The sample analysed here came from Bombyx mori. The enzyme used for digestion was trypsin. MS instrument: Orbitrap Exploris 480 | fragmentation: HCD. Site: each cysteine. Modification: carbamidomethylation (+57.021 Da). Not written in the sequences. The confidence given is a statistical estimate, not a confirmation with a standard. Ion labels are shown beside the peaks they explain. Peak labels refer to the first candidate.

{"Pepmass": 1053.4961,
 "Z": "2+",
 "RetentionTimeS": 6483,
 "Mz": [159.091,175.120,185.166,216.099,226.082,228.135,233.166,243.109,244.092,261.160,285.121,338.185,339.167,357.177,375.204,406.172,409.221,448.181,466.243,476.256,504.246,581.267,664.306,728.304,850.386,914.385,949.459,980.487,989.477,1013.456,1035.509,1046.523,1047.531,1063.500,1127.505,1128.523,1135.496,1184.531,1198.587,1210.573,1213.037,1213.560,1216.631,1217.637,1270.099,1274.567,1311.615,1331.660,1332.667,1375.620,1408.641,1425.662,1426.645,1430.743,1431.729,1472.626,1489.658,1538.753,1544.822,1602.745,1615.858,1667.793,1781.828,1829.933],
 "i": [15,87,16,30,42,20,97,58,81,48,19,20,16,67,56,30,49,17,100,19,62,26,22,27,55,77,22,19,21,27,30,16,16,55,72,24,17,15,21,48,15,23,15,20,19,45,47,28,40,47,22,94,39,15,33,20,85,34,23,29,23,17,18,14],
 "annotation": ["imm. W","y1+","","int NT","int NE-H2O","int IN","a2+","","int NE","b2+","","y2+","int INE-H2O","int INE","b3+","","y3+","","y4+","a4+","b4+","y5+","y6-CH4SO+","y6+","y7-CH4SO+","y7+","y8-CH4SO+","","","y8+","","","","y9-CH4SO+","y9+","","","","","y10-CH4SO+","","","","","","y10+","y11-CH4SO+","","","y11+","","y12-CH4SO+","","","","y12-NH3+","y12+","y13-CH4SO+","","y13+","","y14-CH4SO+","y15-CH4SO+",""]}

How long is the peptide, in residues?
Length: 17 residues.

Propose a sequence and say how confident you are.
FINELNTFNVWM[Oxidation]DGAYR (confident)

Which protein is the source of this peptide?
Microtubule-actin cross-linking factor 1 (A0A8R2R6I4), residues 5593 to 5609; number of other genes with the same peptide: 28.

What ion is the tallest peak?
The peak at m/z 466.243 is assigned to y4+, which represents the last 4 residues (GAYR), charge 1+.

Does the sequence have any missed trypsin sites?
No missed cleavages.

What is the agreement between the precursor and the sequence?
Taking 1053.4911 as the calculated m/z, the error equals +4.7 ppm.